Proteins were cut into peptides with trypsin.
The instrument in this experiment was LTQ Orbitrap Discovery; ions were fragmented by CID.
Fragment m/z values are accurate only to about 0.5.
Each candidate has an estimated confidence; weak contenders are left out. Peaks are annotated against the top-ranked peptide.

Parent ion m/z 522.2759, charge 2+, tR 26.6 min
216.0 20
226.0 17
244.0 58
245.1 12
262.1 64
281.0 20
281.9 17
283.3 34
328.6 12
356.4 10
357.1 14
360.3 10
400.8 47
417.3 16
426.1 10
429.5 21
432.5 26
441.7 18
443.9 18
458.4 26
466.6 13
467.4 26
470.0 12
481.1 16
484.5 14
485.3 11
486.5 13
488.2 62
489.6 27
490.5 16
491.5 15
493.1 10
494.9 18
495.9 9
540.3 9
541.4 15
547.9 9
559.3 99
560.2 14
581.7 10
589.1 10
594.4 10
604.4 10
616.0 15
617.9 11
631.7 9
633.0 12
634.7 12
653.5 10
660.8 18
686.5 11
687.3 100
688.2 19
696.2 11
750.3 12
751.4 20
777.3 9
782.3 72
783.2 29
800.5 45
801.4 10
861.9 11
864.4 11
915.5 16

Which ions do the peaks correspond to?
b_2-H2O 226.0, b_2 244.0, y_2 262.1, b_3 357.1, y_7++ 400.8, y_8++ 458.4, y_4 488.2, y_5 559.3, y_5 13C 560.2, y_6 687.3, y_6 13C 688.2, b_7 782.3, b_7 13C 783.2, y_7 800.5, y_7 13C 801.4, y_8 915.5

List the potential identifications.
[+57.0215]-ADIKAPEDK (good, 90%)

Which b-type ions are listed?
b2, b3 and b7.

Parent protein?
ATP synthase F(1) complex subunit gamma, mitochondrial (Atp5f1c, Q91VR2), residues 80 to 88.